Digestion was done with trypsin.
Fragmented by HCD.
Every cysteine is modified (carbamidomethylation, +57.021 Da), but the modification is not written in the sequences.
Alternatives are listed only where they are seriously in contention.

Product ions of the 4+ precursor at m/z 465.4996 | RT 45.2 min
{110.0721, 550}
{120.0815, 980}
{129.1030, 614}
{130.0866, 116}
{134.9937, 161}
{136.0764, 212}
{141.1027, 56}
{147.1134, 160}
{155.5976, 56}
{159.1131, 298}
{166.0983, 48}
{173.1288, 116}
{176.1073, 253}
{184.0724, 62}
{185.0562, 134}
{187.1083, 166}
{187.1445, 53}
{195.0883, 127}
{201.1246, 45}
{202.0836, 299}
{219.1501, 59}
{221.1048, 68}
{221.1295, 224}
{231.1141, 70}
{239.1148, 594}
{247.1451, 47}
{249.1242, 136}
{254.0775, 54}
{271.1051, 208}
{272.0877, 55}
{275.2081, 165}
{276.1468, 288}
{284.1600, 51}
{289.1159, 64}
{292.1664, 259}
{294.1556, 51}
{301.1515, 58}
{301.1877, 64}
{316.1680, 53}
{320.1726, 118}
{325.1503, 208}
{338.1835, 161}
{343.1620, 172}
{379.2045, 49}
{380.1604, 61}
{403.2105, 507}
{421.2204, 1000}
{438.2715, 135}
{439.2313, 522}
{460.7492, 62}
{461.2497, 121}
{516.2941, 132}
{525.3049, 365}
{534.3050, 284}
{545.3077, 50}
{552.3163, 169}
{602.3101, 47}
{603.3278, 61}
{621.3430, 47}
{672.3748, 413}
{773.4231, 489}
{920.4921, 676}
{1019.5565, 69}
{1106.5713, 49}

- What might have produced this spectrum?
  HTVTLSNSVFTFSYKK
Assignment confidence: 0.99

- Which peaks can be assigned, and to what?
  - immonium H, 110.07
- immonium F, 120.08
- y1-18, 129.10
- y1-17, 130.09
- immonium Y, 136.08
- y1, 147.11
- internal-SV-28, 159.11
- internal-TV-28, 173.13
- internal-SN-18, 184.07
- internal-SV, 187.11
- internal-TV, 201.12
- internal-SN, 202.08
- internal-VF-28, 219.15
- b2-18, 221.10
- internal-FT-28, 221.13
- internal-FT-18, 231.11
- b2, 239.11
- internal-VF, 247.15
- internal-FT, 249.12
- internal-SNS-18, 271.11
- y2, 275.21
- internal-SNS, 289.12
- internal-YK, 292.17
- internal-NSV, 301.15
- b3, 338.18
- b4-18, 421.22
- y3, 438.27
- b4, 439.23
- y7^2, 460.75
- y4, 525.30
- b5-18, 534.31
- b5, 552.32
- y10-17^2, 602.31
- b6-18, 621.34
- y5, 672.37
- y6, 773.42
- y7, 920.49
- y8, 1019.56

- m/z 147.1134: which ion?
  m/z 147.1134 is labelled y1, which refers to the last residue (K), charge 1+.

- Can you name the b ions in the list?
  b2, b3, b4 and b5.

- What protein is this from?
  3 beta-hydroxysteroid dehydrogenase/Delta 5-->4-isomerase type 2 (HSD3B2, P26439), residues 317 to 332.

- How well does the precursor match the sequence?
  Theory gives m/z 465.4979; the error is then +3.6 ppm.